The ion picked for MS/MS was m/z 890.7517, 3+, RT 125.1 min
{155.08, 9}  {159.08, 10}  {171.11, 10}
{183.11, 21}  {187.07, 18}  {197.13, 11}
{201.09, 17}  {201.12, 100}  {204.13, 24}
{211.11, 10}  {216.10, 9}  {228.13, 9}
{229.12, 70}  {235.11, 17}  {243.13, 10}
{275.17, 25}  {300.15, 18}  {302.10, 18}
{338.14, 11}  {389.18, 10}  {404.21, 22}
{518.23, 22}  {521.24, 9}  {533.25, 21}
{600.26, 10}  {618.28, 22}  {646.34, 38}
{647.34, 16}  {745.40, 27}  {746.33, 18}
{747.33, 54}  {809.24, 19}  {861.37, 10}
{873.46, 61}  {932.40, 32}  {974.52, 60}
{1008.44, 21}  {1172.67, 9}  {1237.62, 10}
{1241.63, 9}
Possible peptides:
1. VSQSDTPGYAELDADFTGAVLEEAGK (0.90)
Mods: none
Precursor error: -0.4 ppm
Matched intensity: 42%
Bonds covered: 9 of 25
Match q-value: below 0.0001
Protein match: 3-methylmercaptopropionyl-CoA dehydrogenase (SPO2915, Q5LPD3)
Protein positions: 21-46
Taxon: Ruegeria pomeroyi
Precursor neutral mass: 2669.233 Da
Ions assigned:
* 873.46 = y9
* 974.52 = y10
* 646.34 = y6
* 745.40 = y7
* 275.17 = y3
* 204.13 = y2
* 618.28 = b6
* 404.21 = y4
* 518.23 = int(PGYAE)
* 533.25 = y5
* 302.10 = int(DAD)
* 300.15 = int(LDA)
* 389.18 = int(PGYA)
* 600.26 = b6-H2O
* 228.13 = int(GAV)

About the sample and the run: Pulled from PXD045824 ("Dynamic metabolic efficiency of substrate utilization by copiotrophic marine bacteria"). Organisms in this study: Alteromonas macleodii and Ruegeria pomeroyi DSS-3. The sample: strain: DSS-3; material: cells; medium: acetate. Digestion of the proteins employed trypsin. The measurements were made on Orbitrap Fusion.